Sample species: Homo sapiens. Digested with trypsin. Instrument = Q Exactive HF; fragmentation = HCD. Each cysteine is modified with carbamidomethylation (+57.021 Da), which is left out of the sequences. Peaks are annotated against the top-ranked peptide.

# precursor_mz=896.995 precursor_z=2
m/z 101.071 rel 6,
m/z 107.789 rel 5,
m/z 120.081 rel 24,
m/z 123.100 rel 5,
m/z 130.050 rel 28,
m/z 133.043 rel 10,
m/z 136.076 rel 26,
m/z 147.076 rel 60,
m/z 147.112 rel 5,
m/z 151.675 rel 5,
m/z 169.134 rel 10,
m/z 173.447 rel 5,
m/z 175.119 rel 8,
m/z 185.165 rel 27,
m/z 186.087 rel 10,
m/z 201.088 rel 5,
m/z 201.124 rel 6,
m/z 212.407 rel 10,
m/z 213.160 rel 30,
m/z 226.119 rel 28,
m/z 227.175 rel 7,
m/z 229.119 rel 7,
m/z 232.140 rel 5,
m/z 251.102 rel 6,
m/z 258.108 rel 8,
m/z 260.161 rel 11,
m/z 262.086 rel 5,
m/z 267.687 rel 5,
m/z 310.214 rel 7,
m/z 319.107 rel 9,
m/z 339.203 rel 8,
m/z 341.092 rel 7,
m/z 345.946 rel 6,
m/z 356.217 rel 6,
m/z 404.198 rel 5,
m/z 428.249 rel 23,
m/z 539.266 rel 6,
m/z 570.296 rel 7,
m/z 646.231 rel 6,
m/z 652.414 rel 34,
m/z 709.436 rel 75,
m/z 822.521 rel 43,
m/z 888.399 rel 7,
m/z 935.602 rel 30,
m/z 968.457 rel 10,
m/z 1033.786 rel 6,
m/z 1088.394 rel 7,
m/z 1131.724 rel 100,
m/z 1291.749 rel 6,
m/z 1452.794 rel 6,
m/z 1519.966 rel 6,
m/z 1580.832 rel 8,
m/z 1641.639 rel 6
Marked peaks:
y1 +R: 175.119
y2 +G: 232.140
y6: 652.414
y7 +G: 709.436
y8 +L: 822.521
y9 +L: 935.602
y11 +PV: 1131.724
y12 +C: 1291.749
y14 +EC: 1580.832
b2 +IV: 213.160
a2: 185.165
VE-CO internal: 201.124
LL internal: 227.175
VE internal: 229.119
PVL internal: 310.214
imm C(cam): 133.043
Rank 1: IVECCPVLLGPPLLGR
Match confidence: very strong, 99%
Mods: only the fixed ones | Formula: C80H137N21O21S2 | Monoisotopic mass: 1791.9739 Da | Bonds covered: 9 of 15 | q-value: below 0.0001 | Protein match: Monocarboxylate transporter 1 (SLC16A1, P53985) | Residues: 396-411 | Protein's organism: Homo sapiens | Order taken from the database: I1-V2, E3-C4, P6-V7, P11-L14